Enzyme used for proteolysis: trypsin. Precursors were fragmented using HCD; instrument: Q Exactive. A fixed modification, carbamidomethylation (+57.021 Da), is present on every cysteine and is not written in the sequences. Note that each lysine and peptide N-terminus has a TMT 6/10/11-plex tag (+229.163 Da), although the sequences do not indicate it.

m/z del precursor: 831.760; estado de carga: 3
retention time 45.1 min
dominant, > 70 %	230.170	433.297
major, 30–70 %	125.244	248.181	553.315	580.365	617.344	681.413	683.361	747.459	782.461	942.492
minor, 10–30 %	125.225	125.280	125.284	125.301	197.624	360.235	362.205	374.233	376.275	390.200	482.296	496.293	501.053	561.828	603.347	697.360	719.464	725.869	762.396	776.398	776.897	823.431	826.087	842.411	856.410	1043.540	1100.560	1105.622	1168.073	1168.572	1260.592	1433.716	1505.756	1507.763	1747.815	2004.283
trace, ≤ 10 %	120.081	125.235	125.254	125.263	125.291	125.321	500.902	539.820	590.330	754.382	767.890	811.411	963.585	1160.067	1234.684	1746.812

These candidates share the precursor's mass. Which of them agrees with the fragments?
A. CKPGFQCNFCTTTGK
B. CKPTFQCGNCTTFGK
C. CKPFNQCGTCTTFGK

C; CKPFNQCGTCTTFGK. Ion matches (b and y): 8 for A, 12 for B and 21 for C.

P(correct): 99%
Fragment ions: 376.275 [y1] | 433.297 [y2] | 580.365 [y3] | 681.413 [y4] | 782.461 [y5] | 942.492 [y6] | 1043.540 [y7] | 1100.560 [y8] | 1260.592 [y9] | 1746.812 [y13] | 390.200 [b1] | 747.459 [b2] | 374.233 [b2++] | 496.293 [b4++] | 1105.622 [b5] | 553.315 [b5++] | 617.344 [b6++] | 697.360 [b7++] | 725.869 [b8++] | 776.398 [b9++] | 856.410 [b10++] | 1433.716 [b8-NH3] | 362.205 [a1] | 719.464 [a2] | 826.087 [parent-NH3+++] | 120.081 [immonium F] | 230.170 [tag ion] | 776.897 [b9++ iso1] | 1747.815 [y13 iso1]